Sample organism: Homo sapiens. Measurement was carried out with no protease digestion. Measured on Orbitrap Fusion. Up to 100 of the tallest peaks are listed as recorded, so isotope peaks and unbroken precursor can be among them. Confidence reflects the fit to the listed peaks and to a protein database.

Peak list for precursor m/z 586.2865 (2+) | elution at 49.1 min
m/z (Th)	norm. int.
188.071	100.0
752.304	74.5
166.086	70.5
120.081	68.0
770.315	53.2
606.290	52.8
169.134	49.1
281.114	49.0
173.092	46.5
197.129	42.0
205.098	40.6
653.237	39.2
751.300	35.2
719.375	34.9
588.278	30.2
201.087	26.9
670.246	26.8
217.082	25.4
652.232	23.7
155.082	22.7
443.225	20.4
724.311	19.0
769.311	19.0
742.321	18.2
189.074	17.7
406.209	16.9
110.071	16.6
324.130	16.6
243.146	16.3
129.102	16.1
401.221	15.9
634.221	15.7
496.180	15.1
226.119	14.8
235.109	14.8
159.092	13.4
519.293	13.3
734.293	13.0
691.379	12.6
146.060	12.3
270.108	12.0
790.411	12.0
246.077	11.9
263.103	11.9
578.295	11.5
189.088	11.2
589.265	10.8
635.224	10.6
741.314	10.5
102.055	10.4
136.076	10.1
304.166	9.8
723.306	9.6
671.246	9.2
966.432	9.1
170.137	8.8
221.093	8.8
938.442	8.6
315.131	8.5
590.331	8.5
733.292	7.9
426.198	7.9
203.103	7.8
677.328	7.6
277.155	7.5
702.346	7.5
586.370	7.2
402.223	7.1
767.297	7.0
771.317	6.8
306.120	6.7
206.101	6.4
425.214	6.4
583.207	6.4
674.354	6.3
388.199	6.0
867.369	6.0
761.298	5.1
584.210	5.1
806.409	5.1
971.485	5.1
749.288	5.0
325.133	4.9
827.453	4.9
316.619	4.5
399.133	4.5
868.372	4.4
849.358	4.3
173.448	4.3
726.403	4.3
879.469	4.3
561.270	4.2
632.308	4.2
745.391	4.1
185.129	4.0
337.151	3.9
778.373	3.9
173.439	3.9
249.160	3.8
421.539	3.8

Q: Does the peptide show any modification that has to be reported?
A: No modifications to list.

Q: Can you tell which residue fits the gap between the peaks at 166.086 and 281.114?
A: Difference 115.028, in line with aspartate (D) (residue mass 115.027).

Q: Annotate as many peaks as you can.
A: 102.055 = immonium E, 120.081 = immonium F, 136.076 = immonium Y, 166.086 = y1, 173.092 = a2, 201.087 = b2, 263.103 = y2-H2O, 281.114 = y2, 315.131 = b3, 406.209 = int NKY, 425.214 = b4-H2O, 426.198 = b4-NH3, 443.225 = b4, 519.293 = int NKYI, 578.295 = a5, 588.278 = b5-H2O, 589.265 = b5-NH3, 606.290 = b5, 691.379 = a6, 702.346 = b6-NH3, 719.375 = b6, 790.411 = b7, 971.485 = y8

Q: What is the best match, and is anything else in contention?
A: AENKYIATDF - almost certain
Likely co-fragmented peptide: GEHGDSSVPVW, 2+, precursor 585.27. Ions: 205.098 = y1, 304.166 = y2, 324.130 = b3, 401.221 = y3, 496.180 = b5, 670.246 = b7, 674.354 = y6, 769.311 = b8